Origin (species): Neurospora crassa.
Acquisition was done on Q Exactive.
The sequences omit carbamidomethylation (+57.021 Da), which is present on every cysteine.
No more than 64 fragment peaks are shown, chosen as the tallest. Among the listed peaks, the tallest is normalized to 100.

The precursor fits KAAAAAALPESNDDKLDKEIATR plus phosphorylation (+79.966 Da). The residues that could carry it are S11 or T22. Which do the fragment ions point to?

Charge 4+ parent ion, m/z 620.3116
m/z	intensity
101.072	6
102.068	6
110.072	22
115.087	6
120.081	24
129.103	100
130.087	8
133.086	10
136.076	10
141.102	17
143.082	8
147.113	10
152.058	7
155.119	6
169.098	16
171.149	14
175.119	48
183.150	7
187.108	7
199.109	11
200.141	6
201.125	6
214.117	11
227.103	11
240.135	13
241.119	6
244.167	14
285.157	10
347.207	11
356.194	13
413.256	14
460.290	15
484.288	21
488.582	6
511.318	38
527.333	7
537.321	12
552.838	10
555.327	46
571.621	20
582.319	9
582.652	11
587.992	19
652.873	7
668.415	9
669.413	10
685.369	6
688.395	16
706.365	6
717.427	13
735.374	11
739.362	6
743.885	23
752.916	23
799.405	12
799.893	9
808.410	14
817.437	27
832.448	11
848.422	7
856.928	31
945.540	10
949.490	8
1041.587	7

The modification lies on S11, hence KAAAAAALPES(+79.97)NDDKLDKEIATR. With the modification on S11 there is a fit to y(3) at 347.207, y(4) at 460.290 and y(6) at 717.427; with it on T22 there is not.

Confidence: 99%
Peak assignments: 175.12 y(1); 555.33 b(7); 856.93 y(15)-98^2+; 743.89 y(13)-98^2+; 484.29 b(6); 460.29 y(4); 808.41 y(14)-98^2+; 413.26 b(5); 717.43 y(6); 537.32 y(9)^2+; 832.45 y(7); 347.21 y(3); 214.12 AAA internal; 285.16 AAAA internal; 945.54 y(8); 668.42 b(8); 527.33 a(7); 200.14 b(2)